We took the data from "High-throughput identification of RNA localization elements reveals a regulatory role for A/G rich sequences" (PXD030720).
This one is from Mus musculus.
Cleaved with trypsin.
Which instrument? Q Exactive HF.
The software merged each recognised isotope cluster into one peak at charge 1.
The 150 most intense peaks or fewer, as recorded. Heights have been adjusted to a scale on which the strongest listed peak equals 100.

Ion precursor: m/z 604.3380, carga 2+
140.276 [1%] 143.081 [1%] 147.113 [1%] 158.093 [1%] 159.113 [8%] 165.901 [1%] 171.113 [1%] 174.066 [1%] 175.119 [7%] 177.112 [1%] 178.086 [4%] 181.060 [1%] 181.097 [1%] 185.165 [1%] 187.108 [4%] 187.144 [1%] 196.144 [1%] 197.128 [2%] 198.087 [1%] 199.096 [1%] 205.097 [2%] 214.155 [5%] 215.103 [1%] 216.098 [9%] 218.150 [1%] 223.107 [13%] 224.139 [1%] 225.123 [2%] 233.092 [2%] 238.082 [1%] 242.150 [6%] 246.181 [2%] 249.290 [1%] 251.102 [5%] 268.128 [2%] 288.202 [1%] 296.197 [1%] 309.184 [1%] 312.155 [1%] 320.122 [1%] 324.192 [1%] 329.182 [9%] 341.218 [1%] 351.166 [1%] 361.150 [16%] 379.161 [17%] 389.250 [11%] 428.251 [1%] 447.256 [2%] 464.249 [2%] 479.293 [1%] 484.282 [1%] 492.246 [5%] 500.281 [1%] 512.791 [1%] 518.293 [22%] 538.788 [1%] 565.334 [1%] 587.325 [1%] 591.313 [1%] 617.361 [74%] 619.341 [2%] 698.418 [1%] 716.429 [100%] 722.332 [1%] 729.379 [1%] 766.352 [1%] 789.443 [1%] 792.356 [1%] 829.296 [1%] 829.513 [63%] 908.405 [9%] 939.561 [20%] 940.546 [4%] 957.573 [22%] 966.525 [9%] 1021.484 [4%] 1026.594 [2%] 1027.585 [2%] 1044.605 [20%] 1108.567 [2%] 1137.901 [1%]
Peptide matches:
#1 YSQLVVETIR (firm, 99%)
PTMs: none; Formula: C54H90N14O17; Monoisotopic mass: 1206.6608 Da; Precursor error: +0.5 ppm; Explained intensity: 84%; Bonds covered: 9 of 9; Measured neutral mass: 1206.661 Da; Order not fixed by the main ion series: none
Fragment ions:
y(1): 175.119
y(2): 288.202
y(3): 389.250
y(4): 518.293
y(5): 617.361
y(5)++: 309.184
y(6): 716.429
y(7): 829.513
y(8): 957.573
y(8)++: 479.293
y(9): 1044.605
b(2): 251.102
b(3): 379.161
b(4): 492.246
b(5): 591.313
y(1)-NH3: 158.093
y(4)-H2O: 500.281
y(6)-H2O: 698.418
y(8)-H2O: 939.561
y(8)-NH3: 940.546
y(9)-H2O: 1026.594
b(2)-H2O: 233.092
b(3)-H2O: 361.150
a(2): 223.107
a(3): 351.166
a(4): 464.249
SQ-H2O internal: 198.087
QL-CO internal: 214.155
SQ internal: 216.098
QL internal: 242.150
SQL internal: 329.182
QLV internal: 341.218
SQLV internal: 428.251